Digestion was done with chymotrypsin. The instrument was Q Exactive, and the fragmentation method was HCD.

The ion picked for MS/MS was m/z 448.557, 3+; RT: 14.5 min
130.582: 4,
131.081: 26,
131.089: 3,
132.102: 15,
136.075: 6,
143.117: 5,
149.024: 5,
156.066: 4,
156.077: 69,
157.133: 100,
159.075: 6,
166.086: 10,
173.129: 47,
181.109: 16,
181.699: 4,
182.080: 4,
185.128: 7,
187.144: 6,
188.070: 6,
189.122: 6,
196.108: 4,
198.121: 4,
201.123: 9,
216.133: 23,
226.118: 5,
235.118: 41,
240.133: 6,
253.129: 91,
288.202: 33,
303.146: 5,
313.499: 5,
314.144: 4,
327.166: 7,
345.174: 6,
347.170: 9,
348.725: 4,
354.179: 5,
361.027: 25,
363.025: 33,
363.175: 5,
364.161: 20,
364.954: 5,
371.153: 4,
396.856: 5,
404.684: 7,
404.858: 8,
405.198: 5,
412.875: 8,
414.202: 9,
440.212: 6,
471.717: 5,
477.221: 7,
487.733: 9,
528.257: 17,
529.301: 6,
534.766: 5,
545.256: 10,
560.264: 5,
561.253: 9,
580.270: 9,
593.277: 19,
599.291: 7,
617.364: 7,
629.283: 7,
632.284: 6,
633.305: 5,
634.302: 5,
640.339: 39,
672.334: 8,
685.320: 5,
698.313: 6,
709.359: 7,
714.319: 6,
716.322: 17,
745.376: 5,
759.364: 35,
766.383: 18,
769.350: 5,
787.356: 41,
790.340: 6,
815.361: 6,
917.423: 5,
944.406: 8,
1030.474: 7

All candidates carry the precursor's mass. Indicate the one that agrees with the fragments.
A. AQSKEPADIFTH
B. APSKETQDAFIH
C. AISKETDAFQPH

C, namely AISKETDAFQPH. Number of matched b and y ions: 2 for A, 1 for B and 11 for C.

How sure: 99%
Fragment matches: y1 (156.077), a2 (157.133), b2 (185.128), y2-H2O (235.118), y2 (253.129), int SKE-H2O (327.166), int SKE (345.174), int AFQ (347.170), y3-H2O (363.175), y3-NH3 (364.161), y4 (528.257), b5 (529.301), y10++ (580.270), y5 (599.291), parent++ (672.334), y6 (714.319), b7 (745.376), y7 (815.361), y8 (944.406)